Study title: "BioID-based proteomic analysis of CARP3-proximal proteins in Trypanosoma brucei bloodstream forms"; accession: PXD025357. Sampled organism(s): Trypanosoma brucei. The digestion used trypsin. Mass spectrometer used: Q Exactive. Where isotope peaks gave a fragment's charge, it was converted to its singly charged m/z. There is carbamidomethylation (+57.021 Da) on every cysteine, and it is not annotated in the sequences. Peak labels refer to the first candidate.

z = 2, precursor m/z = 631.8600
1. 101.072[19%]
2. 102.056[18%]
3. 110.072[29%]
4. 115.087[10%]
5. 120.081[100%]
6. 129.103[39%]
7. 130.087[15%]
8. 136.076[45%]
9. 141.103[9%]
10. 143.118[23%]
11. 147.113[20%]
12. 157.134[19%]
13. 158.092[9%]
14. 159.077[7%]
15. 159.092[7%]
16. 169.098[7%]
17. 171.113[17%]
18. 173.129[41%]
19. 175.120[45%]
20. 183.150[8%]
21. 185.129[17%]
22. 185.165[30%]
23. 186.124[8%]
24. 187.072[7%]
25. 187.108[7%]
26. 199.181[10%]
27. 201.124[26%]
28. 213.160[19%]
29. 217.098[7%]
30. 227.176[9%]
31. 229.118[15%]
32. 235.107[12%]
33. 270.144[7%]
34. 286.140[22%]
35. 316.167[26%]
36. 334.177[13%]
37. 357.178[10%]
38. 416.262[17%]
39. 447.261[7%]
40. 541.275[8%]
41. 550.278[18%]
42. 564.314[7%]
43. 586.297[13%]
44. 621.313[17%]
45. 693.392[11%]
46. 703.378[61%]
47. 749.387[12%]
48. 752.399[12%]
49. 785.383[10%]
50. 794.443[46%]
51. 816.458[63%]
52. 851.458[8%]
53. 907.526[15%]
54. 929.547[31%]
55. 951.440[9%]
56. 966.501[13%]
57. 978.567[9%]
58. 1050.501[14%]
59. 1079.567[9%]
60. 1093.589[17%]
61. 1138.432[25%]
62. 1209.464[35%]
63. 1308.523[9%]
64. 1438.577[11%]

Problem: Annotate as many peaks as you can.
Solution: 175.12 y1 +R, 416.26 y4 +VAA, 703.38 y7 +ATD, 816.46 y8 +I, 929.55 y9 +L, 235.11 b2 +FS, 334.18 b3 +V, 447.26 b4 +L, 158.09 y1-17, 217.10 b2-18, 316.17 b3-18, 286.14 int DVA, 357.18 int DVAA, 120.08 F immonium

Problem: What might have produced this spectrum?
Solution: FSVLIATDVAAR
Est. probability: 99%
Could also be: nothing close

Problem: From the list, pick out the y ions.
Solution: y1, y4, y7, y8 and y9.

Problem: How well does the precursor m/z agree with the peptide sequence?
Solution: By calculation the m/z is 631.8588, which means an error of +1.9 ppm.